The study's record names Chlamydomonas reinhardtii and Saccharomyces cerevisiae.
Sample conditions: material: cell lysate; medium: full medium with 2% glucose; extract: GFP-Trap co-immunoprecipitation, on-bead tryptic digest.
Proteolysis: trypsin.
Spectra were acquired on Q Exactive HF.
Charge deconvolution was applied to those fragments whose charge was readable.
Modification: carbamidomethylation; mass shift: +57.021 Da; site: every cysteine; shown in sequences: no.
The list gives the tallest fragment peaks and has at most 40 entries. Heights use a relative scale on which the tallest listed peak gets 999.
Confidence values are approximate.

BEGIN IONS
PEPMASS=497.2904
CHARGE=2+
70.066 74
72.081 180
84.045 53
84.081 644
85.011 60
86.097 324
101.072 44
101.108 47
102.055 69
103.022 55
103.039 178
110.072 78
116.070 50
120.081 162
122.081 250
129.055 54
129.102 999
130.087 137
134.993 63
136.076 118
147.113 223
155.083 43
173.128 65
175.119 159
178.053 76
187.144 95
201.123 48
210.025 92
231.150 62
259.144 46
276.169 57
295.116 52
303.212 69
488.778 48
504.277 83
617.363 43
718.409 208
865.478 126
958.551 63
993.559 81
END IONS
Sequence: KFTISNGVK
Est. probability: 0.99
Runners-up: -
PTMs: none; Theoretical neutral mass: 992.5655 Da; Precursor error: +0.8 ppm; Explained intensity: 62%; Cleavages seen: 5 of 8; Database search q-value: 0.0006; Protein: Ergosterol biosynthesis protein 29 (ERG29, P40207); Measured neutral mass: 992.566 Da; Stretches of unproven order: S5-V8
Fragment annotation: 129.102 (y1-H2O) | 84.081 (immonium K-NH3) | 86.097 (immonium L/I) | 147.113 (y1) | 718.409 (y7) | 72.081 (immonium V) | 120.081 (immonium F) | 130.087 (y1-NH3) | 865.478 (y8) | 504.277 (y5) | 276.169 (b2) | 488.778 (p-NH3^2) | 101.108 (a1) | 259.144 (b2-NH3) | 617.363 (y6)